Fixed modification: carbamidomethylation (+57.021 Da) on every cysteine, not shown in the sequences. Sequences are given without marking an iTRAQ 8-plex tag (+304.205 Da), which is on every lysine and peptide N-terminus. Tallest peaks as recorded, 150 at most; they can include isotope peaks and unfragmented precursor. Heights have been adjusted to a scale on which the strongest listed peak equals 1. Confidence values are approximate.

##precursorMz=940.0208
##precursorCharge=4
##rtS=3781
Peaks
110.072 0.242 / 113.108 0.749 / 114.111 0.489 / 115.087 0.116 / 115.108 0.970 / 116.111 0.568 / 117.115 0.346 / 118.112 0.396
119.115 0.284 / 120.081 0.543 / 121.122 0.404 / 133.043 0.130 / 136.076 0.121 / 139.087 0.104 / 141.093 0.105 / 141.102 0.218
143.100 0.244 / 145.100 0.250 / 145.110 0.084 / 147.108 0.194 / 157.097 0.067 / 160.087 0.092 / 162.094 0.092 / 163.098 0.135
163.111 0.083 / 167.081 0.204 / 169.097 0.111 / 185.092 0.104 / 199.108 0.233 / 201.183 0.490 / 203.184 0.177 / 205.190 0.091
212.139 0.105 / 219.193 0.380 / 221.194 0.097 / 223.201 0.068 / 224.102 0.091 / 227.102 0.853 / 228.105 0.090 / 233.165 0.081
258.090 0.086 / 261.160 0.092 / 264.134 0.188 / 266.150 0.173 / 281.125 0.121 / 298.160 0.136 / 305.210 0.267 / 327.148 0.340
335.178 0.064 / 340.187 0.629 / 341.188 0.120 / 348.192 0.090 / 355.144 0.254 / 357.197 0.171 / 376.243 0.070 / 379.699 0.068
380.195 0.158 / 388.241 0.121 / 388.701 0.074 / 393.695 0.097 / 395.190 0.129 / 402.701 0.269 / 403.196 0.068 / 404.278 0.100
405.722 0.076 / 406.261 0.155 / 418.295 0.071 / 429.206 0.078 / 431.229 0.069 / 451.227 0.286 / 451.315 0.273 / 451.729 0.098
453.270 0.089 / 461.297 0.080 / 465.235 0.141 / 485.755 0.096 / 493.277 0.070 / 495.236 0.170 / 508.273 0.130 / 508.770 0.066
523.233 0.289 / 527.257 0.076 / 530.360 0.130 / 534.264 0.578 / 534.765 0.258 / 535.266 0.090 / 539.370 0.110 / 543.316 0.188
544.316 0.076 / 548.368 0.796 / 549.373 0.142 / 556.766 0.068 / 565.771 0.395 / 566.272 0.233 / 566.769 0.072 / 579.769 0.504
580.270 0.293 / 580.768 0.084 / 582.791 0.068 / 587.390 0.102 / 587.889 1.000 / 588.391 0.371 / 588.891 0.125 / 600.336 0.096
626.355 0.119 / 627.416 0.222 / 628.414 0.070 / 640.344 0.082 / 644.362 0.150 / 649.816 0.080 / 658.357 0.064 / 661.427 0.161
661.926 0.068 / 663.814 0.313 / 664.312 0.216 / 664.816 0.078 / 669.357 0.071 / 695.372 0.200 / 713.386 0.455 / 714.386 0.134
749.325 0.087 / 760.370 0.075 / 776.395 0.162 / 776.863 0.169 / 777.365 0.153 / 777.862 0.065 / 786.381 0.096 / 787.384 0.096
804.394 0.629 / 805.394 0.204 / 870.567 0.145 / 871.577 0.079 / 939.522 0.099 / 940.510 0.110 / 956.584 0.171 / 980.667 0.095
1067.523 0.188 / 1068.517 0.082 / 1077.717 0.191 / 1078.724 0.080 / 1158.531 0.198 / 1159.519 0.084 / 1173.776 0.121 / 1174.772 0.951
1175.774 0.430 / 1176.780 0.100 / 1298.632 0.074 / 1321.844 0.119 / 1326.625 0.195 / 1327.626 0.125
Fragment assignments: imm. H = 110.072, reporter = 113.108, reporter = 114.111, reporter = 115.108, reporter = 116.111, reporter = 117.115, reporter = 118.112, reporter = 119.115, reporter = 121.122, imm. C(cam) = 133.043, internal-PAP = 266.150, intact tag = 305.210, internal-PEL = 340.187, internal-PEL 13C = 341.188, internal-CPP = 355.144, b4-H2O++ = 393.695, internal-PAPE = 395.190, b4++ = 402.701, b1 = 406.261, internal-PSVF = 431.229, b5++ = 451.227, y1 = 451.315, b5++ 13C = 451.729, internal-PELL = 453.270, internal-PAPEL = 508.273, internal-PPCPA = 523.233, y2-H2O = 530.360, y4++ = 539.370, b2 = 543.316, b2 13C = 544.316, y2 = 548.368, y2 13C = 549.373, b7++ = 579.769, b7++ 13C = 580.270, b7++ 13C2 = 580.768, y5++ = 587.889, y5++ 13C = 588.391, y5++ 13C2 = 588.891, b3-H2O = 626.355, b3 = 644.362, y6++ = 661.427, y6++ 13C = 661.926, b9++ = 663.814, b9++ 13C = 664.312, b9++ 13C2 = 664.816, a4 = 776.395, b11++ = 776.863, b11++ 13C = 777.365, b11++ 13C2 = 777.862, b4-H2O = 786.381, b4-H2O 13C = 787.384, b4 = 804.394, b4 13C = 805.394, y3 = 980.667, y4 = 1077.717, y4 13C = 1078.724, b7 = 1158.531, y5 = 1174.772, y5 13C = 1175.774, y5 13C2 = 1176.780, a9 = 1298.632, y6 = 1321.844, b9 = 1326.625, b9 13C = 1327.626
Sequence: THTCPPCPAPELLGGPSVFLFPPKPK, probability 99%
Modified residues: only the fixed ones | Chemical formula: C153[13C]21H274N41[15N]3O43S2 | Precursor mass error: -3.3 ppm | Intensity explained: 56% | Cleavages seen: 14 of 25 | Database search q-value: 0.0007 | Observed mass: 3756.054 Da | Order taken from the database: P6-C7, P8-A9, P10-E11, L12-L20

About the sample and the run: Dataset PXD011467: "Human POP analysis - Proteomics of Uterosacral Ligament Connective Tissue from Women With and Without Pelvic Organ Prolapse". The biological material was derived from Homo sapiens. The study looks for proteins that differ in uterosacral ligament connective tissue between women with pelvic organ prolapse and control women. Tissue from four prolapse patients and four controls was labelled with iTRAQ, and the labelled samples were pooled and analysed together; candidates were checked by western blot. Sample details: material: uterosacral ligament connective tissue. The protein sample was treated with trypsin for digestion. Instrument = Q Exactive.